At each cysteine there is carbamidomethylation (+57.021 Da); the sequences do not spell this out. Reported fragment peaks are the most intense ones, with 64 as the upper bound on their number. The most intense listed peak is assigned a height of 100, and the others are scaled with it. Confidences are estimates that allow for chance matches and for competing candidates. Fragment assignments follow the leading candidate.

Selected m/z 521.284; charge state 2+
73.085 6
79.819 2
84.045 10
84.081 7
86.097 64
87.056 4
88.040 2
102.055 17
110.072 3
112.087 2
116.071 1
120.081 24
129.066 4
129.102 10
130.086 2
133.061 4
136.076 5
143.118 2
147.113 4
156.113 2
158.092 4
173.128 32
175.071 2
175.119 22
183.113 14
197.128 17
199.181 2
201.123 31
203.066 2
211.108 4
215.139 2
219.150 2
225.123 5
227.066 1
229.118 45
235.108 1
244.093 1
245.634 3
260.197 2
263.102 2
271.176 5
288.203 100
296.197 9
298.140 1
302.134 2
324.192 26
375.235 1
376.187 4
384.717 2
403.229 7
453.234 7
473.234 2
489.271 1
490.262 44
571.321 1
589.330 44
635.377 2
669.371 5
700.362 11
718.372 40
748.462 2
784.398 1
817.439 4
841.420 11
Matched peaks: 175.119 y1 +R; 288.203 y2 +L; 403.229 y3 +D; 490.262 y4 +S; 245.634 y4^2; 589.330 y5 +V; 718.372 y6 +E; 817.439 y7 +V; 225.123 b2 +[-17.0265]-QI; 324.192 b3 +V; 453.234 b4 +E; 158.092 y1-NH3; 271.176 y2-NH3; 473.234 y4-NH3; 571.321 y5-H2O; 700.362 y6-H2O; 84.045 a1; 197.128 a2; 296.197 a3; 175.071 internal SD-CO; 201.123 internal VE-CO; 203.066 internal SD; 211.108 internal VE-H2O; 229.118 internal VE; 302.134 internal VSD; 86.097 L/I immonium; 88.040 D immonium; 102.055 E immonium; 112.087 R-NH3 immonium
Interpretation: [-17.0265]-QIVEVSDLR (prob. 99%)
Theoretical neutral mass: 1040.5502 Da
Matched intensity: 76%
Protein: Bifunctional protein GlmU (glmU, B5Y8K8)
Protein positions: 141-149
Precursor neutral mass: 1040.553 Da

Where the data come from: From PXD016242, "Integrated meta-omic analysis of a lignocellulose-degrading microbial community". The sample: organism: SEM1b microbial consortium (Ruminiclostridium thermocellum, Coprothermobacter proteolyticus, Methanothermobacter thermautotrophicus and others); material: cells from culture; medium: spruce cellulose medium; time: 23 h. Protein cleavage by trypsin. The spectra come from Q Exactive, and fragmentation was by HCD.